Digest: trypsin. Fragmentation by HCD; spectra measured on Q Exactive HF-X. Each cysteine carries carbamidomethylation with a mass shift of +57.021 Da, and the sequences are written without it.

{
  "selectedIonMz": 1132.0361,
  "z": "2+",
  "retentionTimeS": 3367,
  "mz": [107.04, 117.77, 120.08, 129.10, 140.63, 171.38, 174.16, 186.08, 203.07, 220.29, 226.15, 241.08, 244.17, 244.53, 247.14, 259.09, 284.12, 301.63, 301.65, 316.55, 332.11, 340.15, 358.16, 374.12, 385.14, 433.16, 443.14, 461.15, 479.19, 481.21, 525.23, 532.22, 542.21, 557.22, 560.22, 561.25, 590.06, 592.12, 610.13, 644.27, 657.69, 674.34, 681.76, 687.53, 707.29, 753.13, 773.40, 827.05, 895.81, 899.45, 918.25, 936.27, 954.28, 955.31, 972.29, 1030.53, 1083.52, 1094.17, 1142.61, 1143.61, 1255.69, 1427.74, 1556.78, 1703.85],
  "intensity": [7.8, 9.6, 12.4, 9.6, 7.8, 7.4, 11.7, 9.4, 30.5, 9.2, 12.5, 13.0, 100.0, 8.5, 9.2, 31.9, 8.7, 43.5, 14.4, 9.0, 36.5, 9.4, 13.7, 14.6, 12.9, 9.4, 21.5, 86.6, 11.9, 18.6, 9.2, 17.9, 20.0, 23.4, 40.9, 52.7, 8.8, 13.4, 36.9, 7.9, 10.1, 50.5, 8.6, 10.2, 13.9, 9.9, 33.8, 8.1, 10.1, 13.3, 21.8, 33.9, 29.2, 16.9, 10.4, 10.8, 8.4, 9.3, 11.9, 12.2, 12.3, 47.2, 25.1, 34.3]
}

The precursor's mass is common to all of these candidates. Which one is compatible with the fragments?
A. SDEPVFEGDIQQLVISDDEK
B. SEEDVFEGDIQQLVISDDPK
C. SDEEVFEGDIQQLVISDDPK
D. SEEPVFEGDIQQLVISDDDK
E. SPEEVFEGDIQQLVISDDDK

SDEEVFEGDIQQLVISDDPK, choice C. Matched fragment ions of the b and y series: 2 for A, 12 for B, 14 for C, 0 for D and 0 for E.

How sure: very strong
Marked peaks:
244.17  y2
461.15  b4
561.25  y5
674.34  y6
1427.74  y13
560.22  b5
332.11  b3
1703.85  y15
773.40  y7
259.09  int(EE)
203.07  b2
1556.78  y14
443.14  b4-H2O
542.21  b5-H2O
532.22  a5
374.12  int(DEE)
707.29  b6
358.16  int(EEV)
241.08  int(EE-H2O)
226.15  y2-H2O
120.08  imm(F)
1255.69  y11
1143.61  y10 M+1
1142.61  y10
129.10  y1-H2O
340.15  int(EEV-H2O)
433.16  a4
247.14  int(VF)